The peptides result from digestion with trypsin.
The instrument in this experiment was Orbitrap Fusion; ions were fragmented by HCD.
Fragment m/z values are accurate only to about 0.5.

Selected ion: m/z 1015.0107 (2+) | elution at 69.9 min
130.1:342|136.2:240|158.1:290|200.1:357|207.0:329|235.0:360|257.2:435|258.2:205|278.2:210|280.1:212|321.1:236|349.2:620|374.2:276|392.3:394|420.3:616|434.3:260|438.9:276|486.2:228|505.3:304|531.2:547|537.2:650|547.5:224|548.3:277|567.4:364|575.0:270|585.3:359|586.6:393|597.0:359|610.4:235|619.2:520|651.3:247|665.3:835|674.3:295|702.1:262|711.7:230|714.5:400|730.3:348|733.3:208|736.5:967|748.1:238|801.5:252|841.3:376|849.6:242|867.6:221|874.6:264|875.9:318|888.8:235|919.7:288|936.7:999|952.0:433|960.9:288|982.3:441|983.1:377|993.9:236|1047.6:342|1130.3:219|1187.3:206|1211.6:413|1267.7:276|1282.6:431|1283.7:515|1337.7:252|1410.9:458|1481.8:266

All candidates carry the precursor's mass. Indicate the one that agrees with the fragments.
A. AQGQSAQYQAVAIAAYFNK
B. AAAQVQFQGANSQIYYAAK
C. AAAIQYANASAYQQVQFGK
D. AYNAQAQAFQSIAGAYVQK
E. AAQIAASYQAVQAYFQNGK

D (AYNAQAQAFQSIAGAYVQK).

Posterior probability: 99%
Assigned peaks: 936.7 is y9 | 736.5 is y7 | 665.3 is y6 | 537.2 is y4 | 349.2 is b3 | 420.3 is b4 | 531.2 is b5-NH3 | 619.2 is b6 | 1410.9 is y13 | 257.2 is y2-H2O | 1282.6 is y12 | 1211.6 is y11 | 841.3 is y16++ | 235.0 is b2 | 730.3 is b7-NH3 | 207.0 is a2 | 548.3 is b5 | 374.2 is y3 | 1481.8 is y14 | 801.5 is b8-NH3 | 849.6 is y8 | 136.2 is immonium Y | 321.1 is a3